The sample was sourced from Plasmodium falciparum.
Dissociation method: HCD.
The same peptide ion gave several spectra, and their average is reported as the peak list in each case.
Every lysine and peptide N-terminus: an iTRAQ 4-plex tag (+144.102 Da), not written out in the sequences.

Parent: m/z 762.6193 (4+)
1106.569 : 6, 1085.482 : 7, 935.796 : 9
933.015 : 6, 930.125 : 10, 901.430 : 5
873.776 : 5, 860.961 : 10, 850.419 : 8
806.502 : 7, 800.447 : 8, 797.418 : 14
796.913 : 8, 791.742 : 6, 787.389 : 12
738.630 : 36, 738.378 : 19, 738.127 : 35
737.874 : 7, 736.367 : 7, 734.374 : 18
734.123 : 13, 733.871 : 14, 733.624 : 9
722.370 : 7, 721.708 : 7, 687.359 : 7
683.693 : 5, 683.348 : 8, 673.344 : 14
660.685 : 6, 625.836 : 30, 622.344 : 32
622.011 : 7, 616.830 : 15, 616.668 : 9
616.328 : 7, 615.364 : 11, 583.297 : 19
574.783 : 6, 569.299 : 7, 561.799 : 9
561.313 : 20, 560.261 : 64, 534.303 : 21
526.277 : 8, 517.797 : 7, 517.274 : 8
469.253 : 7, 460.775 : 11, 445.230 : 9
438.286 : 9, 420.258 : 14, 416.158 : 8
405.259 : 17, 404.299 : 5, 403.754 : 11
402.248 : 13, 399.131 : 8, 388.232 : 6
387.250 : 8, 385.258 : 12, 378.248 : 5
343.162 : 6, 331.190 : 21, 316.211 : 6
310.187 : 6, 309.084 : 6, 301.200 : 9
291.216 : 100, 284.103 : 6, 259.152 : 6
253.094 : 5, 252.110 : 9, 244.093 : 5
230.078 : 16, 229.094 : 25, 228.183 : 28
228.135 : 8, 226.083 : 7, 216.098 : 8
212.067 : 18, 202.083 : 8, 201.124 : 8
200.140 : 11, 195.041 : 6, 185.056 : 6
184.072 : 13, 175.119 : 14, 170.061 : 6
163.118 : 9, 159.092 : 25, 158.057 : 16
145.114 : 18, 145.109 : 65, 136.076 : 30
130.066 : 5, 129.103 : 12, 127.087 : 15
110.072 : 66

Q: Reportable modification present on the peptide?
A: Yes. Mods: phosphorylation on S7.

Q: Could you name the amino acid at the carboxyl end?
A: Lysine, i.e. K.

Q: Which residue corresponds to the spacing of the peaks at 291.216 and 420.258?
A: The separation is 129.042, consistent with glutamate (E) at residue mass 129.043.

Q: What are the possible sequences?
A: WNDLNNS[Phospho]DKNIDESNNKNEK
Confidence: 0.99

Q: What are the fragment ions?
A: y1 at 291.216, intact tag at 145.109, b3 at 560.261, precursor-H3PO4⁴⁺+2i at 738.630, precursor-H3PO4⁴⁺ at 738.127, y12³⁺ at 622.344, y8²⁺ at 625.836, imm. W at 159.092, y3 at 534.303, b1 at 331.190, y7²⁺ at 561.313, precursor-H3PO4⁴⁺+i at 738.378, y8-H2O²⁺ at 616.830, b4 at 673.344, y11²⁺+i at 797.418, y2 at 420.258, y2-H2O at 402.248, b5 at 787.389, y5²⁺ at 460.775, internal DKNI at 615.364, y4²⁺ at 403.754, b2 at 445.230, b12-H3PO4²⁺ at 850.419, y11²⁺ at 796.913, y9²⁺ at 683.348, y3-NH3 at 517.274, b10-H3PO4²⁺ at 736.367, y6²⁺ at 517.797, b8-H3PO4 at 1085.482, y4 at 806.502, internal NDL at 343.162, y13³⁺ at 660.685, y12²⁺ at 933.015, b6 at 901.430

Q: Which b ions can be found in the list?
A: b1, b2, b3, b4, b5 and b6.

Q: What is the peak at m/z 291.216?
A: The annotation at m/z 291.216 is y1, which stands for the last residue (K), charge 1+.